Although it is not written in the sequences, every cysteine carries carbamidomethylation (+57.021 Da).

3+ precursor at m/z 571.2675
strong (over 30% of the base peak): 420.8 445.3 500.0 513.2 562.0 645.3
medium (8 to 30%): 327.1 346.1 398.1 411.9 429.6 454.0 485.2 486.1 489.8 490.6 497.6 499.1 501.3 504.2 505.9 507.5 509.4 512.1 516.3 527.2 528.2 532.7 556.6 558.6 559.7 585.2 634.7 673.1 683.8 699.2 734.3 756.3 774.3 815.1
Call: RKIEES(+79.97)DEEAVQAK
Confidence in the match: 0.99
Chemical formula: C67H115N20O30P
Precursor error: -1.1 ppm
Explained intensity: 37%
Source protein: Lysine-specific demethylase 2A (Kdm2a, P59997)
Protein positions: 687-700
Protein's organism: Mus musculus
Residues whose order the peaks leave open: R1-E4, E5-D7, A10-V11, Q12-K14
Peak annotations:
420.8 → b7-98^2+
645.3 → y6
445.3 → y4 or y8^2+
485.2 → b8-98^2+
527.2 → b4
516.3 → y5
774.3 → y7
634.7 → b10^2+ or b11-98^2+
346.1 → y3
585.2 → b10-98^2+
683.8 → b11^2+
734.3 → b13-98^2+

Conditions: The sample derives from Mus musculus. Experimental condition: strain: JAWS II; extract: TiO2 phosphopeptide enrichment. Mass spectrometer: LTQ Orbitrap Elite. Fragment masses are of low resolution, good to about 0.5 m/z.